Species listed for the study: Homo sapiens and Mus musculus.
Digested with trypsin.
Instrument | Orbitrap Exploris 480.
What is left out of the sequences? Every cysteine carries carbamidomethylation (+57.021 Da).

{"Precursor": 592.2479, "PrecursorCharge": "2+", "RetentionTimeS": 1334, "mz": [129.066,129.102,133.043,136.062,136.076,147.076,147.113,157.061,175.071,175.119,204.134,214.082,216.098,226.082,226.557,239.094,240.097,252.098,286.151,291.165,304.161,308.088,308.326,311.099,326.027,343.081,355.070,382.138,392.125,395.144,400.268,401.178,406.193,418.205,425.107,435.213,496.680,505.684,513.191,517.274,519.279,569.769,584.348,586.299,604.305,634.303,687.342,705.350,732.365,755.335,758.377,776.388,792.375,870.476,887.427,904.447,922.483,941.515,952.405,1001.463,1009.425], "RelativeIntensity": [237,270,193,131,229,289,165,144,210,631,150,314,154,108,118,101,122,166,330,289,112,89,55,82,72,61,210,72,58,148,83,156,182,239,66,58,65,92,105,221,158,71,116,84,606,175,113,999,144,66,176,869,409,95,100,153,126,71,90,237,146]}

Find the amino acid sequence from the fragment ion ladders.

The precursor appears at m/z 592.2479 with charge 2+; its neutral mass is 1182.481 Da.

Here is the y series, read from the C-terminus and starting from water plus a proton (19.018):
y1 147.113: +128.095 = K
y2 204.134: +57.021 = G
y3 291.165: +87.031 = S
y4 406.193: +115.028 = D
y5 519.279: +113.086 = L/I
y6 634.303: +115.024 = D
y7 705.350: +71.047 = A
y8 792.375: +87.025 = S
y9 952.405: +160.030 = C(+57.02)
y10 1009.425: +57.020 = G
Intact peptide (MH+) less the final y ion: 174.06 = maybe S + S

From a start of one proton (1.007), the b ions read from the N-terminal end:
b2 175.071: +174.064 = maybe S + S
b4 392.125: +217.054 = a gap that may be C(+57.02) + G (this step gives no order)

These singly charged ions give only part of the sequence: {174.064}GCSADLDSGK. L stands for leucine or isoleucine, which have the same mass.

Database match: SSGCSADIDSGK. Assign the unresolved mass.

- SS: calculated 174.064, observed 174.064
The peptide's calculated mass is 1182.482 Da.

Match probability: 99%
Matched peaks: {"129.102": "y(1)-H2O", "133.043": "imm(C(cam))", "147.076": "a(2)", "147.113": "y(1)", "157.061": "b(2)-H2O", "175.071": "b(2)", "204.134": "y(2)", "214.082": "b(3)-H2O", "291.165": "y(3)", "392.125": "b(4)", "406.193": "y(4)", "519.279": "y(5)", "634.303": "y(6)", "705.350": "y(7)", "792.375": "y(8)", "952.405": "y(9)", "1009.425": "y(10)"}